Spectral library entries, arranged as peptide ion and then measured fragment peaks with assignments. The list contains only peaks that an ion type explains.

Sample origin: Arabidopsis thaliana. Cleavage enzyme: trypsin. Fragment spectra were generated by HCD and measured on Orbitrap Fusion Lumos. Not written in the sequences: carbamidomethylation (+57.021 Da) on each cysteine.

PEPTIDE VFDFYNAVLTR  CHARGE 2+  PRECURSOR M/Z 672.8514
-----
1098.5575=100 (y9)
219.1494=64 (a2)
120.0809=61 (immonium F)
836.4636=57 (y7)
983.5301=43 (y8)
362.1713=40 (b3)
247.1445=23 (b2)
175.1189=18 (y1)
559.3569=16 (y5)
1245.6244=16 (y10)
389.2517=15 (y3)
263.1029=15 (internal-FD)
488.3203=14 (y4)
136.0758=13 (immonium Y)
235.1086=9 (internal-FD-CO)
276.1671=8 (y2)
185.1649=7 (internal-VL-CO)
410.1715=6 (internal-FDF)
481.2455=5 (a4)
1081.5424=4 (y9-NH3)
283.1443=4 (internal-FY-CO)
213.1599=4 (internal-VL)
426.1671=4 (internal-DFY)
215.1393=3 (internal-LT)
349.1515=3 (internal-YNA)
1080.5410=3 (y9-H2O)
186.0877=3 (internal-NA)
311.1390=3 (internal-FY)
509.2387=3 (b4)
819.4286=3 (y7-NH3)
278.1151=3 (internal-YN)
-----
Posterior probability: 99%